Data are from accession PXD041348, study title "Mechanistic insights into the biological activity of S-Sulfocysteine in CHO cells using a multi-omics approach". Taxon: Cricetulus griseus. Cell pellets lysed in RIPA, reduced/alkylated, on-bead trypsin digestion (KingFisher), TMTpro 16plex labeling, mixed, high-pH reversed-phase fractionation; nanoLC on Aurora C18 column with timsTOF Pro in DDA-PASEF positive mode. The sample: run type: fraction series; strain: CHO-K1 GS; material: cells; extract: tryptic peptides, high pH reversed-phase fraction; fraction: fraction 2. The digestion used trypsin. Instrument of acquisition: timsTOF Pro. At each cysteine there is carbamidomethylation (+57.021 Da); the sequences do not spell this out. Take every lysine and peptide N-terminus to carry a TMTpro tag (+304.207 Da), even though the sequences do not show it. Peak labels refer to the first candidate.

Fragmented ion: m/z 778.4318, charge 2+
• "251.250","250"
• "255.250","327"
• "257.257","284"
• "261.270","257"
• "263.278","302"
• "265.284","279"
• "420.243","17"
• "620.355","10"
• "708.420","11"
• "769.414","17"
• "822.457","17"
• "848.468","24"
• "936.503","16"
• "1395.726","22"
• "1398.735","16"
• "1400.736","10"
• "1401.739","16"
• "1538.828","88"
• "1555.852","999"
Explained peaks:
708.42,y3
822.46,y4
936.50,y5
420.24,b1
620.36,b3
769.41,precursor-H2O++
1555.85,precursor
Putative peptide: DVTNNQEK (highly likely, 90%)
Mods: only the fixed ones; Molecular formula: C53[13C]14H112N14[15N]4O23; Monoisotopic mass: 1554.8499 Da; Explained intensity: 37%; Cleavages seen: 4 of 7; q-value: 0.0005; Residues the ladder does not order: V2-T3, Q6-K8